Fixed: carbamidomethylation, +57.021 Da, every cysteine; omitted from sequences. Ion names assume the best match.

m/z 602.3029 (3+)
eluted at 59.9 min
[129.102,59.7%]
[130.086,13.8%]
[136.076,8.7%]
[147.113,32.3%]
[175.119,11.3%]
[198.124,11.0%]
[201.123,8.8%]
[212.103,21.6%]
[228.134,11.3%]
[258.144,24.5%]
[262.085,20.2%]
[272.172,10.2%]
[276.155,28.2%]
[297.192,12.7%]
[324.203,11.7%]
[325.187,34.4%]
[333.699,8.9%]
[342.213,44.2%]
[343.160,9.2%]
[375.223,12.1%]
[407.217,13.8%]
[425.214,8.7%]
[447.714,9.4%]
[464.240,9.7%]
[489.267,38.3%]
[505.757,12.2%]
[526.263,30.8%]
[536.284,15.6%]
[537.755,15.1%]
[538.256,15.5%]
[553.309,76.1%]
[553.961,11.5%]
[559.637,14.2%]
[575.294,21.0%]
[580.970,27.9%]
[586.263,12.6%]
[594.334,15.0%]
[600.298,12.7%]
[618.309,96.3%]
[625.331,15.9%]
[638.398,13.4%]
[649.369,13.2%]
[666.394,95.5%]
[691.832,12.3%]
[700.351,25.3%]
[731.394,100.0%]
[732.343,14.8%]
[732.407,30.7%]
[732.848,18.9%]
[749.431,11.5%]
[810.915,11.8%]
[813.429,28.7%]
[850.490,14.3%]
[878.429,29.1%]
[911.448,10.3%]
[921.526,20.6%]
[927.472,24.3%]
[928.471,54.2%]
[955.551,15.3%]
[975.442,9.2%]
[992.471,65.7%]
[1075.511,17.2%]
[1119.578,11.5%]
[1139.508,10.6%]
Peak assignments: y_1 147.113 | y_2 276.155 | y_3 375.223 | y_4 489.267 | y_5 618.309 | y_6 731.394 | y_7 878.429 | y_8 992.471 | y_9 1139.508 | y_12++ 732.343 | b_3 342.213 | b_5 553.309 | b_6 666.394 | b_6++ 333.699 | b_7 813.429 | b_7++ 407.217 | b_8 927.472 | b_8++ 464.240 | b_9++ 537.755 | y_1-H2O 129.102 | y_1-NH3 130.086 | y_2-H2O 258.144 | y_5-H2O 600.298 | y_8-CH4SO 928.471 | y_8-NH3 975.442 | y_9-CH4SO 1075.511 | y_12-CH4SO++ 700.351 | b_3-H2O 324.203 | b_3-NH3 325.187 | b_5-NH3 536.284 | b_6-NH3 649.369 | b_7-CH4SO 749.431 | a_6 638.398 | prec-CH4SO+++ 580.970 | internal-NP 212.103 | internal-NI 228.134 | internal-M(ox)N 262.085 | internal-ENV 343.160 | internal-VNPN 425.214 | internal-PNIM(ox)N 586.263 | b_9++ isotope 538.256 | y_12++ isotope 732.848
Peptide: KVNPNIM(ox)NM(ox)IENVEK - firm, 99%
Mods: oxidation on M7 and oxidation on M9 | Molecular formula: C75H129N21O26S2 | Error: +0.5 ppm | Explained intensity: 79% | Backbone bonds with an ion: 11 of 14 | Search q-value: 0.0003 | Protein: Structural maintenance of chromosomes protein 2 (SMC2, P38989) | Organism: Saccharomyces cerevisiae | Observed mass: 1803.887 Da | Residues the ladder does not order: K1-N3, P4-N5

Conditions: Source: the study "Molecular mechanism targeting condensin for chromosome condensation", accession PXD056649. Organism(s): Saccharomyces cerevisiae. Purified proteins crosslinked with BS3 (or EDC/NHS), resolved by SDS-PAGE, bands reduced, alkylated, digested with GluC plus trypsin or trypsin only; EASY-Spray 50 cm C18 nanoLC, Orbitrap Fusion Lumos, high/high MS and MS2 in Orbitrap. Experimental condition: material: recombinant full-length Sgo1 with condensin holo-complex; treatment: BS3 crosslinking; extract: gel band, GluC then trypsin digest. Protease: trypsin. The mass spectrometer used for acquisition was Orbitrap Fusion Lumos.